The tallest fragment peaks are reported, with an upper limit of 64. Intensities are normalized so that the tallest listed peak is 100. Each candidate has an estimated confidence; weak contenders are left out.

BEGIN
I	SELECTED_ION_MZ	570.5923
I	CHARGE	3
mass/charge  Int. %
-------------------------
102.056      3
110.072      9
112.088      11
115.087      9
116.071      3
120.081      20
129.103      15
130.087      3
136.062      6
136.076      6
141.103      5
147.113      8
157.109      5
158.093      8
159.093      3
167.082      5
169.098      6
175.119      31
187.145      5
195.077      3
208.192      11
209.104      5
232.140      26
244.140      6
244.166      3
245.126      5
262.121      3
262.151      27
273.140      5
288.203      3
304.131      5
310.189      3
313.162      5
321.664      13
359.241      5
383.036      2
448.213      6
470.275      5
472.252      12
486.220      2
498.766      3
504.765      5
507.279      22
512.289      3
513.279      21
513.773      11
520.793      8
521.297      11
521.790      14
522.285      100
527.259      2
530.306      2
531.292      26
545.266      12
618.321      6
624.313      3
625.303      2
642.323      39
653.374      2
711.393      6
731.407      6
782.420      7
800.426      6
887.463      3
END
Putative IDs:
1) GNT[Phospho]QNFNLVPPTDGR	highly likely, 90%
Formula: C69H109N22O27P; Intensity explained: 29%; Cleavages seen: 5 of 14; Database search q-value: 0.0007; Protein match: COPII coat assembly protein sec16 (sec16, Q9HEC9); Location: 1031-1045; Neutral mass: 1708.755 Da
Matched peaks: 175.12 is y1, 232.14 is y2, 448.21 is y4, 545.27 is y5, 273.14 is y5(2+), 642.32 is y6, 321.66 is y6(2+), 157.11 is y1-H2O, 158.09 is y1-NH3, 527.26 is y5-H2O, 624.31 is y6-H2O, 625.30 is y6-NH3, 112.09 is immonium R-NH3, 120.08 is immonium F

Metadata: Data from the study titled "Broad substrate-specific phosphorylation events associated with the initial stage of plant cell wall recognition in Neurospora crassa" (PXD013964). The sample was sourced from Neurospora crassa. Conditions of this sample: strain: FGSC 2489; genotype: wild type; medium: Vogel's salts, pre-grown on 2% sucrose; treatment: D-glucose; dose: 2 mM; time: 2 minute; extract: IMAC phosphopeptide enrichment. The sample was digested using trypsin. The experiment used Q Exactive as its mass spectrometer.